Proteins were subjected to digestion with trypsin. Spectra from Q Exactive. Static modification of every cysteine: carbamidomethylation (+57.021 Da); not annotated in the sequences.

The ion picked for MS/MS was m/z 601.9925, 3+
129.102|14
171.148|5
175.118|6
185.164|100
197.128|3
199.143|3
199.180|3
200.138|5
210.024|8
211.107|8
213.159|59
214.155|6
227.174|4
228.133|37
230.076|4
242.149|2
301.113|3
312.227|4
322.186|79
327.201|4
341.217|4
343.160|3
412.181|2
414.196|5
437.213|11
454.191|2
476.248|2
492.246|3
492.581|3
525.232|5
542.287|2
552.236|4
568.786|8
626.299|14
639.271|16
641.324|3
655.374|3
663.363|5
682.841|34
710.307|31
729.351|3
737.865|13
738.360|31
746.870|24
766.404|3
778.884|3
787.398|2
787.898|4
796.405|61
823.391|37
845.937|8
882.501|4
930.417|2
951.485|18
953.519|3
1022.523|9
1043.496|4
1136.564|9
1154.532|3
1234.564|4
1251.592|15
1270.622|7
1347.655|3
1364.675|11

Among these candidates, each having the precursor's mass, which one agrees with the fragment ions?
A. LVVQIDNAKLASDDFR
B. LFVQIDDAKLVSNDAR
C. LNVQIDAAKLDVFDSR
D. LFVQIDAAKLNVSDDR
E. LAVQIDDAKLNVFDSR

The peptide is LVVQIDNAKLASDDFR (A).

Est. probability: 0.99
Peak assignments: 171.148 -> internal-VV-CO | 175.118 -> y1 | 185.164 -> a2 | 199.143 -> internal-VV | 200.138 -> internal-AK | 213.159 -> b2 | 214.155 -> internal-QI-CO | 228.133 -> internal-VQ | 230.076 -> internal-DN | 242.149 -> internal-QI | 301.113 -> internal-DNA | 312.227 -> b3 | 322.186 -> y2 | 327.201 -> internal-VVQ | 341.217 -> internal-VQI | 343.160 -> internal-IDN | 414.196 -> internal-IDNA | 437.213 -> y3 | 476.248 -> y8++ | 552.236 -> y4 | 568.786 -> y10++ | 626.299 -> y11++ | 639.271 -> y5 | 682.841 -> y12++ | 710.307 -> y6 | 737.865 -> y13-H2O++ | 738.360 -> y13-NH3++ | 746.870 -> y13++ | 787.398 -> y14-H2O++ | 787.898 -> y14-NH3++ | 796.405 -> y14++ | 823.391 -> y7 | 845.937 -> y15++ | 951.485 -> y8 | 1022.523 -> y9 | 1136.564 -> y10 | 1234.564 -> y11-NH3 | 1251.592 -> y11 | 1347.655 -> y12-NH3 | 1364.675 -> y12